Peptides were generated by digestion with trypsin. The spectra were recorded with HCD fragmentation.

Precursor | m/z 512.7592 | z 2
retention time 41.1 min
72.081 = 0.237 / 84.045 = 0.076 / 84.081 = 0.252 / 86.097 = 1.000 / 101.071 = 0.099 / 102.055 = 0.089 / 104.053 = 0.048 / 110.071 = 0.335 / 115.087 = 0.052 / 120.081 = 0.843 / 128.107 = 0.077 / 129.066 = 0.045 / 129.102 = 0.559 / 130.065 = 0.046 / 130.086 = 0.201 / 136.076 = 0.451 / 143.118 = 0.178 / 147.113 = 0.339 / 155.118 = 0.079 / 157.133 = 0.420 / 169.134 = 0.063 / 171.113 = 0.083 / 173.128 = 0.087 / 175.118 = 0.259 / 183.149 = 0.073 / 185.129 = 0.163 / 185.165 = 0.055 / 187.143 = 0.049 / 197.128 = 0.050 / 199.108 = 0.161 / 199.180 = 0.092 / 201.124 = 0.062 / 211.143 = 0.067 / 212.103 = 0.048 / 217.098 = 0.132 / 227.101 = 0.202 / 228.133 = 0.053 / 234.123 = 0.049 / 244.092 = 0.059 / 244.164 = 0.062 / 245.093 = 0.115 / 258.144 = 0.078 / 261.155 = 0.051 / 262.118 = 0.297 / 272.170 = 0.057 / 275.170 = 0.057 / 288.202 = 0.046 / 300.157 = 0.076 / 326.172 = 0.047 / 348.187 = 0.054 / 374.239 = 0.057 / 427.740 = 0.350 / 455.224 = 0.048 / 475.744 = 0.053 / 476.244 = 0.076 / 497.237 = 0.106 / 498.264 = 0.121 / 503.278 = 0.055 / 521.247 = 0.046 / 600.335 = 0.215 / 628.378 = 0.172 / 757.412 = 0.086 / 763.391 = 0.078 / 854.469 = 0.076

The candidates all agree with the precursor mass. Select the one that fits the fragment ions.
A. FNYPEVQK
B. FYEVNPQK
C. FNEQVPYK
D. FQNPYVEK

The answer is FNYPEVQK, option A. Ion types: b and y; matched: 7 for A, 2 for B, 3 for C and 1 for D.

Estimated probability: 99%
Ions assigned: immonium V (72.081), immonium E-H2O (84.045), immonium K-NH3 (84.081), immonium Q (101.071), immonium E (102.055), immonium F (120.081), y1-H2O (129.102), y1-NH3 (130.086), immonium Y (136.076), y1 (147.113), a2 (234.123), b2-NH3 (245.093), y2-NH3 (258.144), b2 (262.118), y2 (275.170), int PEV (326.172), y3 (374.239), y4 (503.278), y5 (600.335), y6 (763.391)